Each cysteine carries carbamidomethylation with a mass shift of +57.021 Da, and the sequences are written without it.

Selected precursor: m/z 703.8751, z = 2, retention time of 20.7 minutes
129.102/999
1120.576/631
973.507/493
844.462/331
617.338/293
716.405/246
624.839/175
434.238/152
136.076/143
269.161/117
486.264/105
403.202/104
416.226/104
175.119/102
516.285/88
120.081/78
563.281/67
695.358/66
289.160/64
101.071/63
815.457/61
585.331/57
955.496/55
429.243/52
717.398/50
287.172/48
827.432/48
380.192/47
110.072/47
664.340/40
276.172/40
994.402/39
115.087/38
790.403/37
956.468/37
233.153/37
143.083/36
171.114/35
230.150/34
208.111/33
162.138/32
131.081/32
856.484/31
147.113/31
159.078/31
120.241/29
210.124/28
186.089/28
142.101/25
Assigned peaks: 101.071 [imm(Q)]; 120.081 [imm(F)]; 131.081 [a2]; 159.078 [b2]; 175.119 [y1]; 230.150 [int(TK)]; 269.161 [b3-H2O]; 276.172 [int(KF)]; 287.172 [b3]; 289.160 [y3]; 403.202 [y4]; 416.226 [b4-H2O]; 434.238 [b4]; 516.285 [y5]; 563.281 [b5]; 617.338 [y6]; 624.839 [y11++]; 695.358 [parent-NH3++]; 716.405 [y7]; 790.403 [b7]; 827.432 [y8-NH3]; 844.462 [y8]; 955.496 [y9-H2O]; 956.468 [y9-NH3]; 973.507 [y9]; 1120.576 [y10]
Proposed sequence: GTKFEQVTINGGR, very high, 99%
Mods: none | Formula: C60H99N19O20 | Calculated mass: 1405.7314 Da | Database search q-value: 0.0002 | Measured neutral mass: 1405.736 Da | Order not fixed by the main ion series: G1-T2

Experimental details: Species in the dataset: Anaerostipes caccae and Pseudoramibacter alactolyticus. Sample conditions: material: cells; time: mid-exponential phase. Cleavage enzyme: trypsin. Run on Q Exactive, fragmented with HCD.